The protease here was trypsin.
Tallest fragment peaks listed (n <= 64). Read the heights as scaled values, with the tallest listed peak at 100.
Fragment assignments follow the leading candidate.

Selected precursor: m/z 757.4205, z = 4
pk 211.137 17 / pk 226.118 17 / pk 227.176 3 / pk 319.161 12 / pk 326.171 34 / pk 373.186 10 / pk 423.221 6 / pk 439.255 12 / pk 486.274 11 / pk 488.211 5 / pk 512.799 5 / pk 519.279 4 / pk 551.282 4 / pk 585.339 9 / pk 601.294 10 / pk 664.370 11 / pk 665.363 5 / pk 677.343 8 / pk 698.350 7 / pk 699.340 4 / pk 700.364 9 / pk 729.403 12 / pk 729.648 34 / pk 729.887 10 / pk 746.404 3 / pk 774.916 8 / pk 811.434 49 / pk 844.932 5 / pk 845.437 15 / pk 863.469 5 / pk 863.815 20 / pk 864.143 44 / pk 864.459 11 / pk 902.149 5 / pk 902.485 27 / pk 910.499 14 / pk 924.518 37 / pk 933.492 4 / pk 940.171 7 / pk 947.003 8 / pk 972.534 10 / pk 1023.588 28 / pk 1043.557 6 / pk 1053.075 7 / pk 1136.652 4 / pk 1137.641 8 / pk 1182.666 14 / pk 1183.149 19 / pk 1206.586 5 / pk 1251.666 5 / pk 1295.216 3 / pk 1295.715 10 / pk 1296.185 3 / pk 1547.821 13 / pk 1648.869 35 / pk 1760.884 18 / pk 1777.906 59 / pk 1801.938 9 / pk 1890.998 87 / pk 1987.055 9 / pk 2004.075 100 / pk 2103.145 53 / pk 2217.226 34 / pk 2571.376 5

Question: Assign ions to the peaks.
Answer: 226.118 internal PQ | 227.176 internal LI | 319.161 y3 | 326.171 internal PID | 373.186 internal PQF | 423.221 y9++ | 439.255 b4 | 486.274 internal PQFL | 488.211 internal DPQF | 519.279 y5 | 551.282 internal PIDPQ | 585.339 internal PQFLV | 664.370 b6 | 677.343 y7 | 698.350 internal PIDPQF | 811.434 b7 | 845.437 y9 | 863.469 y24+++ | 924.518 b8 | 1023.588 b9 | 1043.557 y20-NH3++ | 1206.586 y12 | 1547.821 y15 | 1648.869 y16 | 1760.884 y17-NH3 | 1777.906 y17 | 1890.998 y18 | 1987.055 y19-NH3 | 2004.075 y19 | 2103.145 y20 | 2571.376 y24-NH3

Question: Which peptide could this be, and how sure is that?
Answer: IPIDPQFLVLIETGKRPTYPAGTTVDGK - 0.98